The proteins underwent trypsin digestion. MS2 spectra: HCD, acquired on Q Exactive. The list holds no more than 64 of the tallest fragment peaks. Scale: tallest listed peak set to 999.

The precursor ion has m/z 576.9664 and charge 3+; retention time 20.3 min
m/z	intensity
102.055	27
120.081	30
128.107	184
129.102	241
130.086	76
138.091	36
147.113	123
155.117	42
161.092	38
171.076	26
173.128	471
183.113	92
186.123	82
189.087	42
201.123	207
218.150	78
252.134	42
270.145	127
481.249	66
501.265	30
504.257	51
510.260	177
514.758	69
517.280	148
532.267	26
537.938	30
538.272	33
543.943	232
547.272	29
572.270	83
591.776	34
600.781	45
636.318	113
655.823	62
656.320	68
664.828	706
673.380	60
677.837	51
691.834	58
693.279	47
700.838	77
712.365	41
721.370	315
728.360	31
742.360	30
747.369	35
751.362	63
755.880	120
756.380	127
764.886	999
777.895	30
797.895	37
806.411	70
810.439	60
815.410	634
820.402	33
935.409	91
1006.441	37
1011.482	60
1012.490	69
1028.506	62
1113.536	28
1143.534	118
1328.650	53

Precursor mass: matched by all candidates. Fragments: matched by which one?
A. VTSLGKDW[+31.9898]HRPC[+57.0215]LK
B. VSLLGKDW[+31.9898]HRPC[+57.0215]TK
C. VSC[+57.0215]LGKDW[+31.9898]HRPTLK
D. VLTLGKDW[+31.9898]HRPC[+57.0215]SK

A, VTSLGKDW[+31.9898]HRPC[+57.0215]LK. The b and y ions that match come to 15 for A, 2 for B, 2 for C and 2 for D.

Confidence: 0.90
Explained peaks: 764.886 -> y12++, 664.828 -> y10++, 815.410 -> y13++, 173.128 -> a2, 721.370 -> y11++, 129.102 -> y1-H2O, 543.943 -> y13+++, 201.123 -> b2, 510.260 -> y12+++, 517.280 -> y4, 756.380 -> y12-NH3++, 270.145 -> b3-H2O, 147.113 -> y1, 755.880 -> y12-H2O++, 1143.534 -> y8, 636.318 -> y9++, 183.113 -> b2-H2O, 572.270 -> y8++, 186.123 -> int(GK), 130.086 -> y1-NH3, 806.411 -> y13-H2O++, 1012.490 -> y7-NH3 13C, 514.758 -> y7++, 656.320 -> y10-NH3++, 481.249 -> y11+++, 655.823 -> y10-H2O++, 1028.506 -> y7, 673.380 -> y5, 810.439 -> y6, 1011.482 -> y7-NH3, 1328.650 -> y10, 189.087 -> int(TS), 712.365 -> y11-H2O++, 161.092 -> int(TS-CO), 171.076 -> int(TS-H2O)